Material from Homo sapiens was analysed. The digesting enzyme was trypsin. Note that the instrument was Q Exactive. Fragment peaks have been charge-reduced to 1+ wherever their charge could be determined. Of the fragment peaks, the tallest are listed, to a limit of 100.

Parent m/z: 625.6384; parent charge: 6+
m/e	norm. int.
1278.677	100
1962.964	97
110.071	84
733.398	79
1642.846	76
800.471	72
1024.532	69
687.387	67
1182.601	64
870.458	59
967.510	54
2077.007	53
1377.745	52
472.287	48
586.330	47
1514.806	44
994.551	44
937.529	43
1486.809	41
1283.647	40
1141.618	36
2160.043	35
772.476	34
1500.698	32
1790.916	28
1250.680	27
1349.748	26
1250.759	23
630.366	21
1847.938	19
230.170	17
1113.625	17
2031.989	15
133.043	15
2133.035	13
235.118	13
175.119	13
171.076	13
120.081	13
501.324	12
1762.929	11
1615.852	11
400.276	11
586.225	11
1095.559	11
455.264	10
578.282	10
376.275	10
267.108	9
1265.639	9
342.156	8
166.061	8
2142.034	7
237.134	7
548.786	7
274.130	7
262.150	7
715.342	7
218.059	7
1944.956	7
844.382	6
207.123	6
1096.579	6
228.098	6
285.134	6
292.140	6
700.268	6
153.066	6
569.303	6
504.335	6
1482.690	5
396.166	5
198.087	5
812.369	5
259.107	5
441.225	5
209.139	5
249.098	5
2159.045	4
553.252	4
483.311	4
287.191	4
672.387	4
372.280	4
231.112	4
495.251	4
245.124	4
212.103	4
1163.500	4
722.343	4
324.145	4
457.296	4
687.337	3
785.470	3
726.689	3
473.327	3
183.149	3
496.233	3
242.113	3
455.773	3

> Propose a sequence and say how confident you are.
1. [TMT6plex]-GLTEGLHGFHVHEFGDNTAGC[Carbamidomethyl]TSAGPHFNPLSR [99%]

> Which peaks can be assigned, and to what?
175.119 → y1
262.150 → y2
472.287 → y4
586.330 → y5
733.398 → y6
870.458 → y7
967.510 → y8
1024.532 → y9
1095.559 → y10
1182.601 → y11
1283.647 → y12
722.343 → y13²⁺
1500.698 → y14
287.191 → b1
400.276 → b2
501.324 → b3
630.366 → b4
687.387 → b5
800.471 → b6
937.529 → b7
994.551 → b8
1141.618 → b9
1278.677 → b10
1377.745 → b11
1514.806 → b12
1790.916 → b14
1847.938 → b15
1962.964 → b16
2077.007 → b17
726.689 → b18³⁺
245.124 → y2-NH3
455.264 → y4-NH3
569.303 → y5-NH3
1265.639 → y12-H2O
1482.690 → y14-H2O
483.311 → b3-H2O
1944.956 → b16-H2O
2160.043 → b18-H2O
372.280 → a2
473.327 → a3
772.476 → a6
1113.625 → a9
1250.680 → a10
1349.748 → a11
1486.809 → a12
1762.929 → a14
207.123 → int(PH-CO)
209.139 → int(HV-CO)
212.103 → int(NP)
218.059 → int(GC[Carbamidomethyl])
235.118 → int(PH)
237.134 → int(HV)
249.098 → int(HE-H2O)
267.108 → int(HE)
285.134 → int(FH)
292.140 → int(GPH)
342.156 → int(HGF)
441.225 → int(GFHV)
496.233 → int(PHFN)
110.071 → imm H
120.081 → imm F
133.043 → imm C(cam)
230.170 → cleaved tag

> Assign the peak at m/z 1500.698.
m/z 1500.698 is assigned as y14, that is, the last 14 residues (GCTSAGPHFNPLSR), charge 1+.

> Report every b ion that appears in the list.
b1, b2, b3, b4, b5, b6, b7, b8, b9, b10, b11, b12, b14, b15, b16, b17 and b18.